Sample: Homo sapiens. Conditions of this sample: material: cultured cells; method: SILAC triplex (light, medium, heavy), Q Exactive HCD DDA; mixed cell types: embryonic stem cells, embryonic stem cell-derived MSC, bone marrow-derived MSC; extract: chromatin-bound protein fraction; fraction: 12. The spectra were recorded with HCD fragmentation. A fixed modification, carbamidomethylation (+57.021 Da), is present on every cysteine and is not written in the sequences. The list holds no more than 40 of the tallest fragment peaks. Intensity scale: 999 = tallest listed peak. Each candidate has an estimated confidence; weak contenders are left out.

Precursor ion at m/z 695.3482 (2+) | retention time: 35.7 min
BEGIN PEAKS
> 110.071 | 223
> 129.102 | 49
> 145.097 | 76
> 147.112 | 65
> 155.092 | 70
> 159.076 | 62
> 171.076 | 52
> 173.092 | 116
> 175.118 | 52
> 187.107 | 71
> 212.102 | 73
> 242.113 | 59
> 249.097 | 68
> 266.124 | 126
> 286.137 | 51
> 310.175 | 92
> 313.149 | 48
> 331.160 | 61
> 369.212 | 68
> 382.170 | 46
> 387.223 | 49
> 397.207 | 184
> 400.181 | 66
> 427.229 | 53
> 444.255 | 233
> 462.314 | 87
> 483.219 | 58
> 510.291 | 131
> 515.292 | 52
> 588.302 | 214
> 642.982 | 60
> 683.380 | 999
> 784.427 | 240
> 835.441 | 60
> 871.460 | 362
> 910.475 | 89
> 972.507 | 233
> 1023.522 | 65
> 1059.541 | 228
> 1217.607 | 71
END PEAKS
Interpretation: ATGTSTSTPAAPTAR 99%
Molecular formula: C56H96N18O23; Monoisotopic mass: 1388.6896 Da; Error: -5.6 ppm; Explained intensity: 61%; Cleavages seen: 9 of 14; Protein match: Ribosomal L1 domain-containing protein 1 (RSL1D1, O76021); Organism: Homo sapiens; Observed mass: 1388.682 Da; Order not shown by the fragments: A1-T2, G3-T4, P9-A10, P12-A14
Ion assignments: 145.097 is a2, 159.076 is internal TG, 173.092 is b2, 175.118 is y1, 212.102 is b3-H2O, 286.137 is internal STP, 313.149 is b4-H2O, 331.160 is b4, 400.181 is b5-H2O, 427.229 is y4-NH3, 444.255 is y4, 515.292 is y5, 683.380 is y7, 784.427 is y8, 871.460 is y9, 972.507 is y10, 1059.541 is y11, 1217.607 is y13